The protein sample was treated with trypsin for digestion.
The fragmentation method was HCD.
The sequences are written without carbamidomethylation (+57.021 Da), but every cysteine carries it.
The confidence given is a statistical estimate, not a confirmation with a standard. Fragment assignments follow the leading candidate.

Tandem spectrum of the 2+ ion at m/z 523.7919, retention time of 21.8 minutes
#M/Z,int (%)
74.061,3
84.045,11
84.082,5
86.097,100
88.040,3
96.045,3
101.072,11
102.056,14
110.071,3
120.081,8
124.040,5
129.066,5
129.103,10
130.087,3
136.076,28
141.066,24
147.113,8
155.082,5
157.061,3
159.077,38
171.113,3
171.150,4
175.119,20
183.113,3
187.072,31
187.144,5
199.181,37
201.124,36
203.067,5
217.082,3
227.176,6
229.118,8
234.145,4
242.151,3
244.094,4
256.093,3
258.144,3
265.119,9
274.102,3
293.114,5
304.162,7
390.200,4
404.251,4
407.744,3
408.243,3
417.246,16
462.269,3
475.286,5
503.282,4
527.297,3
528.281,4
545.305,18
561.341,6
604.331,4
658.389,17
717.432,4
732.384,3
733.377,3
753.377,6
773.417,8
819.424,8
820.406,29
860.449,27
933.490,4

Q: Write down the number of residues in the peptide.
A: Length: 10 residues.

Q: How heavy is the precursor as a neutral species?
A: First m/z − 1.00728, then × 2: 1045.569 Da.

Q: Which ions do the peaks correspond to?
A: 147.113 (y1+), 234.145 (y2+), 404.251 (y4+), 475.286 (y5+), 604.331 (y6+), 733.377 (y7+), 820.406 (y8+), 933.490 (y9+), 227.176 (b2+), 129.103 (y1-H2O+), 130.087 (y1-NH3+), 199.181 (a2+), 242.151 (AGL internal), 258.144 (GLS internal), 84.045 (E-H2O immonium), 84.082 (K-NH3 immonium), 86.097 (L/I immonium), 102.056 (E immonium)

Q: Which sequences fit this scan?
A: IISEEAGLSK - near certain, 99%
Likely co-fragmented peptide: GESDLQLER/2 at m/z 523.76, with 175.119 (y1+), 187.072 (b2+), 274.102 (b3+), 304.162 (y2+), 417.246 (y3+), 545.305 (y4+), 658.389 (y5+), 773.417 (y6+), 860.449 (y7+)